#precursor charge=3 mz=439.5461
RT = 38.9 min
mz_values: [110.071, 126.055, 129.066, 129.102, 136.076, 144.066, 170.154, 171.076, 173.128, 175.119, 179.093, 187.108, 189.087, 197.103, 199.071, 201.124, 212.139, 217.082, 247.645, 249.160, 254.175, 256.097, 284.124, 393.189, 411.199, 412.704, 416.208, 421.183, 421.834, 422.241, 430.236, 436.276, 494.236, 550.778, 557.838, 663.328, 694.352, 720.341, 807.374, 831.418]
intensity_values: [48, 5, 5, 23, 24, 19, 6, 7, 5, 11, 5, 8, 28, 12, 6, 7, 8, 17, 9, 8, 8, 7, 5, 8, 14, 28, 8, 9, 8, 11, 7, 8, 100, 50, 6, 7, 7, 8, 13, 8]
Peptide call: DTIYSGADRYR
Match confidence: very strong, 99%
Runners-up: none close
Mods: none; Formula: C56H85N17O20; Calculated monoisotopic mass: 1315.6157 Da; Mass error: +0.6 ppm; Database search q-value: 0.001; Protein match: B9 domain-containing protein 2 (B9D2, Q9BPU9); Residues: 138-148; Species: Homo sapiens; Order taken from the database: D1-T2, S5-D8, R9-Y10
Fragment assignments: 129.066 internal-GA; 136.076 Imm-Y; 175.119 y1; 189.087 a2; 199.071 b2-H2O; 217.082 b2; 247.645 y3^2; 412.704 y7^2; 494.236 y8^2; 550.778 y9^2; 663.328 y5-NH3; 720.341 y6-NH3; 807.374 y7-NH3

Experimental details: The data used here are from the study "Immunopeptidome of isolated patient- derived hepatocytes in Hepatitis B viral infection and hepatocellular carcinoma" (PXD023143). Species sampled: Homo sapiens. No protease was used to prepare these peptides. Setup: Orbitrap Fusion Lumos, HCD.